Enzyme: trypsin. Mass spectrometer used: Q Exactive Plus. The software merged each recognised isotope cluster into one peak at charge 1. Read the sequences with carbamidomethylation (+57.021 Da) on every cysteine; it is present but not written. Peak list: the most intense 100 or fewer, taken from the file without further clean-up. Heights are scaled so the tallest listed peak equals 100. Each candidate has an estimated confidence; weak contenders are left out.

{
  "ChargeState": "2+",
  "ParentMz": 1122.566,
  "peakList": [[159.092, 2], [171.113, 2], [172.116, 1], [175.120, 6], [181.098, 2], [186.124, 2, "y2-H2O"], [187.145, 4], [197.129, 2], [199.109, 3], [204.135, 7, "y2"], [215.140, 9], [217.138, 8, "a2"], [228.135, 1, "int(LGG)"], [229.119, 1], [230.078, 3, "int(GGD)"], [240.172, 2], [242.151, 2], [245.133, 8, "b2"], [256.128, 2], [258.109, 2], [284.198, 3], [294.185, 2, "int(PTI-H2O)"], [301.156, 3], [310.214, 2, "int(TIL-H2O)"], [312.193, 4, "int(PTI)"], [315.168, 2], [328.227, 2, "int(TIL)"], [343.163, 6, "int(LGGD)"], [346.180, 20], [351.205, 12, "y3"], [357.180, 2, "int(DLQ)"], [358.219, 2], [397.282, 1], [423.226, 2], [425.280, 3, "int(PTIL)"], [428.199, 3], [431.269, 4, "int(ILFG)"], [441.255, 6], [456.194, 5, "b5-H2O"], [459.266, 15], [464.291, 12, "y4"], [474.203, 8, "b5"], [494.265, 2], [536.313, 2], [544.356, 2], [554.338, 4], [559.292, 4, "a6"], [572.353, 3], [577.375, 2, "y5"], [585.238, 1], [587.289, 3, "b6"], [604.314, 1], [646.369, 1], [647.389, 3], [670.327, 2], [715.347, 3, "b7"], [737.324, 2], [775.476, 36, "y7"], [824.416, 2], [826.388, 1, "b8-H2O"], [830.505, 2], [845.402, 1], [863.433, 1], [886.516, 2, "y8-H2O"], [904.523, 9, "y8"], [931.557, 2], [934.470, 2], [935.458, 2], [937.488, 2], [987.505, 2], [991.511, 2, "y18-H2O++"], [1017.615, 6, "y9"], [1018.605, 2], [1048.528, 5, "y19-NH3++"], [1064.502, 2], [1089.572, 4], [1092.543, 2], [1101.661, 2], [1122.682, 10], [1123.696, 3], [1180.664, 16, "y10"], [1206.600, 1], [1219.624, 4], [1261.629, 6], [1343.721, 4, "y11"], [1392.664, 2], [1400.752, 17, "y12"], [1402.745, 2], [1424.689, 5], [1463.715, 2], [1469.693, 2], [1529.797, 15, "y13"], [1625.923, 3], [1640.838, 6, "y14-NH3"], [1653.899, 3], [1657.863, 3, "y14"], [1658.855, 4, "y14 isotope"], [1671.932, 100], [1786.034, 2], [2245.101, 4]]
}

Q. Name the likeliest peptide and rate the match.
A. MLGGDLQEGYYLEPTILFGK (confidence 99%)

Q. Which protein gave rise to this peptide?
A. Aldehyde dehydrogenase AldB (aldB, A0A7H8UER0), residues 380 to 399.

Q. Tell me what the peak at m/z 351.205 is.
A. m/z: 351.205 | Ion: y3 | Description: the last 3 residues (FGK), charge 1+

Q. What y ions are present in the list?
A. y2, y3, y4, y5, y7, y8, y9, y10, y11, y12, y13 and y14.